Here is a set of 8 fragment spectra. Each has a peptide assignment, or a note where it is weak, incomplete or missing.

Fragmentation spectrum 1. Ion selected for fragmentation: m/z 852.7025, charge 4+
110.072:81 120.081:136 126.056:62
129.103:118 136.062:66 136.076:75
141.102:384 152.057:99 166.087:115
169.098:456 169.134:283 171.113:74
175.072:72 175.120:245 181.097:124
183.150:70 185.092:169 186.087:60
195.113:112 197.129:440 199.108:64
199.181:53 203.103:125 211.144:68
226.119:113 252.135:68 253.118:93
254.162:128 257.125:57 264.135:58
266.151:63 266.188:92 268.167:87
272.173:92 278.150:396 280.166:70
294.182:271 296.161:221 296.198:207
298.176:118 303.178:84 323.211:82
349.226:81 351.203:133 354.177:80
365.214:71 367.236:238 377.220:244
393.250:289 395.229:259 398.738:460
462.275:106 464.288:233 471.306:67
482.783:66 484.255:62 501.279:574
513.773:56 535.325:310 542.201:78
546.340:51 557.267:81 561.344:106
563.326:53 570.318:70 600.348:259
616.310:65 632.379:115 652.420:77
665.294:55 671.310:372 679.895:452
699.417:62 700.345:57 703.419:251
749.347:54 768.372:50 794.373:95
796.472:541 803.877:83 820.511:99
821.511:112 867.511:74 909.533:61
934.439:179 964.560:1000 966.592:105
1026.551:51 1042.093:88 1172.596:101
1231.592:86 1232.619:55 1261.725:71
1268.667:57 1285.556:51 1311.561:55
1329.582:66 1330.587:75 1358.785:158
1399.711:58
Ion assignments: no assignments
Leading candidate: no reliable match

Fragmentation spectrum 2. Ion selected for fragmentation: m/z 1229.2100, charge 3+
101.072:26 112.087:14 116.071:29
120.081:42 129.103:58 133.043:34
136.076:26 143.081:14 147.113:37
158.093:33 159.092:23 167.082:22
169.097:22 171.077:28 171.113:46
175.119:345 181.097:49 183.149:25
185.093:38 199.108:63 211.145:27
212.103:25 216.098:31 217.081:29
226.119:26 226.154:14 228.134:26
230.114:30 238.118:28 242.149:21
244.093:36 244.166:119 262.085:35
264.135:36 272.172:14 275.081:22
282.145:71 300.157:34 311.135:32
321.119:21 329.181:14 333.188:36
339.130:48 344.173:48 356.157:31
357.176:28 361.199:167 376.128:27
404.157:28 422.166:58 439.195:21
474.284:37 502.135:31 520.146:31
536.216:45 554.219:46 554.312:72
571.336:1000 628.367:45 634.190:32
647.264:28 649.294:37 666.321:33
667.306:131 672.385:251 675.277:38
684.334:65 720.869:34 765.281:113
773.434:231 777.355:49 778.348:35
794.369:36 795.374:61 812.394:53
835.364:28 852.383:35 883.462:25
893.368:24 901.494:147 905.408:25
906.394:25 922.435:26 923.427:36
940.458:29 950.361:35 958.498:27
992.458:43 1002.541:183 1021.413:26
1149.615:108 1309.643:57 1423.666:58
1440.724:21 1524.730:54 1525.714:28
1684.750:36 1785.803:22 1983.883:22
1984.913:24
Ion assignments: 147.113 = y1 +K; 244.166 = y2 +P; 216.098 = b3 +GTG; 667.306 = b8; 129.103 = y1-H2O; 226.154 = y2-H2O; 649.294 = b8-H2O; 101.072 = imm Q; 112.087 = imm R-NH3
Leading candidate: GTGGSVAHS[Phospho]HHSHSHSQSHSHSRSPSLHSSNGIPK
Confidence in the match: 0.25
Not ruled out: NAADYIETDFPITAVAMSEAGNEIYS[Phospho]GGIDNDIK picked at isotope +1 (confidence 0.15); other (confidence 0.60)

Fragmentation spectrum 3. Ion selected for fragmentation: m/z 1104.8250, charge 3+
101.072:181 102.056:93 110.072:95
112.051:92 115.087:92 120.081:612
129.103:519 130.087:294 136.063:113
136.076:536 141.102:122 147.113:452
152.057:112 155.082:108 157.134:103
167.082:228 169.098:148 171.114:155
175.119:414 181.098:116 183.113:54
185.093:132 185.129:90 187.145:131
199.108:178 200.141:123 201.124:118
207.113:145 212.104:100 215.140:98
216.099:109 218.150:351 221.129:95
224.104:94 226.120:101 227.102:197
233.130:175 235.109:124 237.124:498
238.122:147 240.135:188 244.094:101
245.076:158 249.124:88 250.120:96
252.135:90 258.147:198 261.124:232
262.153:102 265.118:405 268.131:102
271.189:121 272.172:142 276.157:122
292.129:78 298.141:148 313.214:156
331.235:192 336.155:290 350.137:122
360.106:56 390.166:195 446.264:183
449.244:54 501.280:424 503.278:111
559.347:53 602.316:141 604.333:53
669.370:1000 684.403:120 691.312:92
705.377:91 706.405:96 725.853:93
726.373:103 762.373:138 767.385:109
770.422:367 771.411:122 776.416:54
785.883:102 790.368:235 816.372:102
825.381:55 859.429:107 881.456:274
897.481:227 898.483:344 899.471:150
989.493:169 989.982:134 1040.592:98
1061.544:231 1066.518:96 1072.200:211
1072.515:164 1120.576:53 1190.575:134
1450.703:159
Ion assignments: 175.119 = y1 +R; 262.153 = y2 +S; 501.280 = y5 +PAA; 669.370 = y7 +PA; 770.422 = y8 +T; 898.483 = y9 +Q; 1061.544 = y10 +Y; 1190.575 = y11 +E; 1450.703 = y13 +PY; 725.853 = y13++; 816.372 = y14++ +T[Phospho]; 235.109 = b2 +YA; 350.137 = b3 +D; 881.456 = y9-NH3; 767.385 = y14-H3PO4++; 859.429 = y16-H3PO4++; 207.113 = a2; 240.135 = internal-APA; 244.094 = internal-GDA; 360.106 = internal-DED; 390.166 = internal-PYE; 101.072 = imm Q; 102.056 = imm E; 120.081 = imm F; 136.076 = imm Y
Leading candidate: YADEDQSGDALFALSPT[Phospho]PYEYQTPAPAASR picked at isotope +1
Confidence in the match: 0.45
Not ruled out: YADEDQSGDALFALS[Phospho]PTPYEYQTPAPAASR picked at isotope +1 (confidence 0.25); YADEDQS[Phospho]GDALFALSPTPYEYQTPAPAASR picked at isotope +1 (confidence 0.20)
Localization is not certain.

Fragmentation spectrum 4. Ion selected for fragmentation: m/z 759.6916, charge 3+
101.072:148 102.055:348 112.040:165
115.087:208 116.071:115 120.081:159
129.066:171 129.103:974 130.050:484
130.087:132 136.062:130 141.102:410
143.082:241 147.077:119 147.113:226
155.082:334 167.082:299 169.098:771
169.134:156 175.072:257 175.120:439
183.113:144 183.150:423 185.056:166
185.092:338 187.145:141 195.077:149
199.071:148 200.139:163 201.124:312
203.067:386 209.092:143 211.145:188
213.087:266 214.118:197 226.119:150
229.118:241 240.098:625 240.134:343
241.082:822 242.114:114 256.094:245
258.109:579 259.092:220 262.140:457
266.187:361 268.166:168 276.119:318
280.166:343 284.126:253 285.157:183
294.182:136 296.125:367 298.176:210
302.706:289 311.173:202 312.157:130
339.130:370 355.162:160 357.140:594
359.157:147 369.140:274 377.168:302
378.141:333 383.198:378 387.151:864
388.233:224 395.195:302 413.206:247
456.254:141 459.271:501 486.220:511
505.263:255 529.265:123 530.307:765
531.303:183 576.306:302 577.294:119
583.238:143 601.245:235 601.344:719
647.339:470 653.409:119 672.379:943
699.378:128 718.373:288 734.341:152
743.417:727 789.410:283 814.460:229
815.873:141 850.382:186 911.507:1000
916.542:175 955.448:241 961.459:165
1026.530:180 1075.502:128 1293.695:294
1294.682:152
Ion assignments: 175.120 = y1 +R; 388.233 = y4 +AAA; 459.271 = y5 +A; 530.307 = y6 +A; 601.344 = y7 +A; 672.379 = y8 +A; 743.417 = y9 +A; 814.460 = y10 +A; 911.507 = y11 +P; 456.254 = y11++; 1026.530 = y12 +D; 1293.695 = y15 +PAV; 203.067 = b2 +DS; 505.263 = y12-NH3++; 185.056 = b2-H2O; 256.094 = b3-H2O; 357.140 = b4-H3PO4; 175.072 = a2; 214.118 = internal-AAA; 240.134 = internal-PAA; 268.166 = internal-PAV; 284.126 = internal-DPA; 285.157 = internal-AAAA; 311.173 = internal-PAAA; 312.157 = internal-VDP; 355.162 = internal-DPAA; 529.265 = internal-PDSTK
Leading candidate: DSAT[Phospho]PDSTKPAVDPAAAAAAAAAR picked at isotope +1
Confidence in the match: 0.85
Not ruled out: DSATPDS[Phospho]TKPAVDPAAAAAAAAAR picked at isotope +1 (confidence 0.05)
Localization is not certain.
Monoisotopic mass: 2275.0482 Da
Matched intensity: 32%
Residues the ladder does not order: D1-S2, A3-K9, P10-V12

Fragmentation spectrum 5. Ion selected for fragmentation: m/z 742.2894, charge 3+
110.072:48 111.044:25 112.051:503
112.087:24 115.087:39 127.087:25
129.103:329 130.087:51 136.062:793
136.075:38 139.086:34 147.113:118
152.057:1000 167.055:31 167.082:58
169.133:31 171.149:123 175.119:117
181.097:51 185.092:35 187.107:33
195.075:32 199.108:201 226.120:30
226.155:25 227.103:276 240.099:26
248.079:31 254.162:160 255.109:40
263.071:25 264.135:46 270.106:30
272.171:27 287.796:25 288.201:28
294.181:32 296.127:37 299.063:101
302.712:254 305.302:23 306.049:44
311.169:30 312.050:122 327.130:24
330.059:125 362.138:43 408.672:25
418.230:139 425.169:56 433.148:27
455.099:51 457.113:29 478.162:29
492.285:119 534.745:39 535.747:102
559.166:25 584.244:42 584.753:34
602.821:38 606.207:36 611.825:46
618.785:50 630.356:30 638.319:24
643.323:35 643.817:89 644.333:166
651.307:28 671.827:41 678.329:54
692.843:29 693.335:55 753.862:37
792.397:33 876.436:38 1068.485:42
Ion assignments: 147.113 = y1 +K; 418.230 = y4 +PSS; 644.333 = y6 +PE; 263.071 = b2 +M[Oxidation]D; 362.138 = b3 +V; 606.207 = b5 +DE; 129.103 = y1-H2O; 130.087 = y1-NH3; 1068.485 = y10-H3PO4; 534.745 = y10-H3PO4++
Leading candidate: M[Oxidation]DVDEPEPEPES[Phospho]EPEPSSK picked at isotope +1
Confidence in the match: 0.85
Not ruled out: other (confidence 0.15)
Monoisotopic mass: 2222.8450 Da
Matched intensity: 14%
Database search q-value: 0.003
Residues the ladder does not order: M1-D2, D4-E5, P6-E13, P14-E15, P16-S18

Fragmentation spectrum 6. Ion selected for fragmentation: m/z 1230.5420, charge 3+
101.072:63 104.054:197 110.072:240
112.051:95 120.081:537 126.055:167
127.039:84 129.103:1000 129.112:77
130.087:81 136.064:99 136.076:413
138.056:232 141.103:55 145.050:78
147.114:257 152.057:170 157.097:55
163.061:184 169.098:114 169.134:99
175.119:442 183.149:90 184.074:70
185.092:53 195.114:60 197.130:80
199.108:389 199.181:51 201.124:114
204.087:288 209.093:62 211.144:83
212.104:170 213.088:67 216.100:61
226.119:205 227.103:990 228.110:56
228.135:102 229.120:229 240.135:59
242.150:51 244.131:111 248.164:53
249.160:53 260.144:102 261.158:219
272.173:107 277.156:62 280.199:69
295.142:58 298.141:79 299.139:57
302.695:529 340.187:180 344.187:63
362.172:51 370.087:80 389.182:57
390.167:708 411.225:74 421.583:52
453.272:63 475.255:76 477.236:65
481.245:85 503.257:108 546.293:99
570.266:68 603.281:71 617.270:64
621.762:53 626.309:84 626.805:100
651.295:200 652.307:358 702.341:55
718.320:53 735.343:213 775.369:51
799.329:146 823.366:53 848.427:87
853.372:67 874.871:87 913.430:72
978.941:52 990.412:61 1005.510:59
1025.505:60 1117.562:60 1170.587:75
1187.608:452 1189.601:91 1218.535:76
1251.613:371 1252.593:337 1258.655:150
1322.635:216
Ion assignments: 147.114 = y1 +K; 261.158 = y2 +N; 481.245 = y4 +GY; 298.141 = y5++ +N; 652.307 = y6 +G; 799.329 = y7 +M[Oxidation]; 1025.505 = y9 +LL; 1251.613 = y11 +PE; 626.309 = y11++; 1322.635 = y12 +A; 229.120 = b2 +LD; 603.281 = b5 +MKD; 1218.535 = b10; 129.103 = y1-H2O; 130.087 = y1-NH3; 244.131 = y2-NH3; 735.343 = y7-CH4SO; 848.427 = y8-CH4SO; 1187.608 = y11-CH4SO; 1258.655 = y12-CH4SO; 651.295 = b11-H3PO4++; 201.124 = a2; 340.187 = internal-PEL; 390.167 = internal-PEY; 411.225 = internal-LAPE; 453.272 = internal-PELL; 477.236 = internal-EYLA; 503.257 = internal-ELLM[Oxidation]; 104.054 = imm M; 120.081 = imm F; 136.076 = imm Y; 626.805 = y11++ M+1
Leading candidate: LDMKDEDRTNT[Phospho]FC[Carbamidomethyl]GTPEYLAPELLM[Oxidation]GNGYNK picked at isotope +1
Confidence in the match: 0.60
Not ruled out: LDMKDEDRTNTFC[Carbamidomethyl]GT[Phospho]PEYLAPELLM[Oxidation]GNGYNK picked at isotope +1 (confidence 0.20); LDMKDEDRT[Phospho]NTFC[Carbamidomethyl]GTPEYLAPELLM[Oxidation]GNGYNK picked at isotope +1 (confidence 0.10); other (confidence 0.10)
Localization is not certain.

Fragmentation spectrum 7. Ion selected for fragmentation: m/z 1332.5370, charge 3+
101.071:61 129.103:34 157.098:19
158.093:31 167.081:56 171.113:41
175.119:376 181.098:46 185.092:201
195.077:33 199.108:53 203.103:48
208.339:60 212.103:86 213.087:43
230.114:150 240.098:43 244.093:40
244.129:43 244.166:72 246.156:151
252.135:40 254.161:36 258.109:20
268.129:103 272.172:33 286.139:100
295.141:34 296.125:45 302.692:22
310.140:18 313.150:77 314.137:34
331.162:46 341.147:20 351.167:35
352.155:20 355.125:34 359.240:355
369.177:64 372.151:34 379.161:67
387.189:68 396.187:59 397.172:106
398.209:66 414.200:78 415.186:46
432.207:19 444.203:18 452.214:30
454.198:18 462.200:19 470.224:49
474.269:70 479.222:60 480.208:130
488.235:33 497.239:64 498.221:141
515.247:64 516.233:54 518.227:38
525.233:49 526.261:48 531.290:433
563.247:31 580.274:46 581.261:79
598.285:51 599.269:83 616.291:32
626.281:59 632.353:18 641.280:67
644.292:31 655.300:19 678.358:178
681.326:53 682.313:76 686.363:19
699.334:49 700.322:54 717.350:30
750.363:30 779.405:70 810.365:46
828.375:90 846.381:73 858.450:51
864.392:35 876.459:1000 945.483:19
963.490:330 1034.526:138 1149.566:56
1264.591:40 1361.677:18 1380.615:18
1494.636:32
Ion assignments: 175.119 = y1 +R; 246.156 = y2 +A; 359.240 = y3 +L; 474.269 = y4 +D; 531.290 = y5 +G; 678.358 = y6 +F; 779.405 = y7 +T; 876.459 = y8 +P; 963.490 = y9 +S; 1034.526 = y10 +A; 1264.591 = y12 +DD; 1494.636 = y14 +DD; 230.114 = b2 +QT; 331.162 = b3 +T; 432.207 = b4 +T; 864.392 = b8; 158.093 = y1-NH3; 858.450 = y8-H2O; 945.483 = y9-H2O; 212.103 = b2-H2O; 213.087 = b2-NH3; 313.150 = b3-H2O; 314.137 = b3-NH3; 414.200 = b4-H2O; 415.186 = b4-NH3; 515.247 = b5-H2O; 516.233 = b5-NH3; 616.291 = b6-H2O; 846.381 = b8-H2O; 101.071 = a1; 157.098 = internal-SP-CO; 167.081 = internal-SP-H2O; 171.113 = internal-PT-CO; 181.098 = internal-PT-H2O; 185.092 = internal-SP; 199.108 = internal-PT; 203.103 = internal-TT; 240.098 = internal-QE-H2O; 244.093 = internal-QD; 258.109 = internal-QE; 268.129 = internal-SPT-H2O; 286.139 = internal-SPT; 372.151 = internal-QQD; 518.227 = internal-PTFGD
Leading candidate: QTTTTTTEPT[Phospho]AQQDQESNDNNDDDDDASPTFGDLAR picked at isotope +1
Confidence in the match: 0.40
Not ruled out: QTTTTTTEPTAQQDQES[Phospho]NDNNDDDDDASPTFGDLAR picked at isotope +1 (confidence 0.35); QTTTTTT[Phospho]EPTAQQDQESNDNNDDDDDASPTFGDLAR picked at isotope +1 (confidence 0.05); other (confidence 0.20)
Localization is not certain.

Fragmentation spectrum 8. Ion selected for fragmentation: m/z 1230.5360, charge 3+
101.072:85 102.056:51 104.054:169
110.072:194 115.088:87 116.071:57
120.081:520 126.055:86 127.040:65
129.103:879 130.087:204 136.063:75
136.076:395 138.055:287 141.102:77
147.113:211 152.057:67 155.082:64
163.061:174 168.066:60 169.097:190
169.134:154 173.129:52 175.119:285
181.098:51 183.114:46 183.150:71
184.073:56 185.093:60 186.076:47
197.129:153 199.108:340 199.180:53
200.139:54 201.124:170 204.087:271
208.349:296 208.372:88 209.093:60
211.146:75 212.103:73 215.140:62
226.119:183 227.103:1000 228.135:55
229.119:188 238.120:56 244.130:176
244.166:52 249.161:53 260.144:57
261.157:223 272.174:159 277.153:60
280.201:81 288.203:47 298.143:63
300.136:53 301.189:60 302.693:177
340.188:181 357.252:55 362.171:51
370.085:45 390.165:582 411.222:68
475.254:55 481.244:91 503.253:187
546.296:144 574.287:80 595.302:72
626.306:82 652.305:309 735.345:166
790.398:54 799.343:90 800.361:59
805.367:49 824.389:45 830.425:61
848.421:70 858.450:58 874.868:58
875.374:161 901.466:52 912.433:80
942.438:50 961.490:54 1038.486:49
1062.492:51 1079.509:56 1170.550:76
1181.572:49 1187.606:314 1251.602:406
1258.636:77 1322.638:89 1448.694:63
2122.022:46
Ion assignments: 147.113 = y1 +K; 261.157 = y2 +N; 481.244 = y4 +GY; 298.143 = y5++ +N; 652.305 = y6 +G; 799.343 = y7 +M[Oxidation]; 912.433 = y8 +L; 1251.602 = y11 +PEL; 626.306 = y11++; 1322.638 = y12 +A; 229.119 = b2 +LD; 129.103 = y1-H2O; 130.087 = y1-NH3; 244.130 = y2-NH3; 735.345 = y7-CH4SO; 1187.606 = y11-CH4SO; 1258.636 = y12-CH4SO; 201.124 = a2; 340.188 = internal-PEL; 390.165 = internal-PEY; 411.222 = internal-LAPE; 503.253 = internal-PEYL; 574.287 = internal-PEYLA; 102.056 = imm E; 104.054 = imm M; 120.081 = imm F; 136.076 = imm Y
Leading candidate: LDMKDEDRTNTFC[Carbamidomethyl]GT[Phospho]PEYLAPELLM[Oxidation]GNGYNK picked at isotope +1
Confidence in the match: 0.65
Not ruled out: LDMKDEDRTNTFC[Carbamidomethyl]GTPEY[Phospho]LAPELLM[Oxidation]GNGYNK picked at isotope +1 (confidence 0.10); LDMKDEDRTNT[Phospho]FC[Carbamidomethyl]GTPEYLAPELLM[Oxidation]GNGYNK picked at isotope +1 (confidence 0.05); other (confidence 0.20)
Localization is not certain.

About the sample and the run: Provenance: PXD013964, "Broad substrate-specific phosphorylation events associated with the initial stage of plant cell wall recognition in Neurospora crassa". The sample analysed here came from Neurospora crassa. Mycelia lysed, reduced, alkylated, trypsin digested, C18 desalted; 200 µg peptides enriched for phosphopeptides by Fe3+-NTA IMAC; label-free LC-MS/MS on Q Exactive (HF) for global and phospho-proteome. Digestion was done with trypsin.